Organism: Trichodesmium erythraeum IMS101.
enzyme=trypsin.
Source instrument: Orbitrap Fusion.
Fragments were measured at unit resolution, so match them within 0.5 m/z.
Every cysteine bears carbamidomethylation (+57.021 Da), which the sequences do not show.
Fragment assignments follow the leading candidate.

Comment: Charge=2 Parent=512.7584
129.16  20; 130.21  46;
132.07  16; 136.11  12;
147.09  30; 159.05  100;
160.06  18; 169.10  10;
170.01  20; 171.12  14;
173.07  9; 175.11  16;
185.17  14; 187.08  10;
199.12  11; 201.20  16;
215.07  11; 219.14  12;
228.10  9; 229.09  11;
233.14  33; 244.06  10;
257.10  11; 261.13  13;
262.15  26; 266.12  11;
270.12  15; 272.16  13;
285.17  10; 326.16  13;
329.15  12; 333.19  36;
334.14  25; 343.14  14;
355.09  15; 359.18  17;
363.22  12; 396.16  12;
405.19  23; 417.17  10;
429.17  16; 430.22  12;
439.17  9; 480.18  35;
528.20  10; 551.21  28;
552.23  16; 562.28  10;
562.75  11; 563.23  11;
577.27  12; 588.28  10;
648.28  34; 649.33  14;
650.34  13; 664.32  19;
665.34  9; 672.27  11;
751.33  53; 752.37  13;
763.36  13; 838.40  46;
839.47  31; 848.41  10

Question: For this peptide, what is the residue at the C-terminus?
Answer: Lysine, written K.

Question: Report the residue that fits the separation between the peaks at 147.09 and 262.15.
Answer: The interval measures 115.06 and matches aspartate (D), residue mass 115.03.

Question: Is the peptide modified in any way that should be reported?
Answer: Negative.

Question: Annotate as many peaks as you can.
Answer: y1 at 147.09, y2-H2O at 244.06, y2 at 262.15, y3 or a3 at 333.19, b3-H2O at 343.14, y4 at 480.18, y5 at 551.21, y6 at 664.32, y6 isotope at 665.34, y7 at 751.33, y7 isotope at 752.37, b7 at 763.36, y8 at 838.40, y8 isotope at 839.47

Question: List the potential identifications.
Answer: WSSLAFADK (99%)

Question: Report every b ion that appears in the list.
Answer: b7.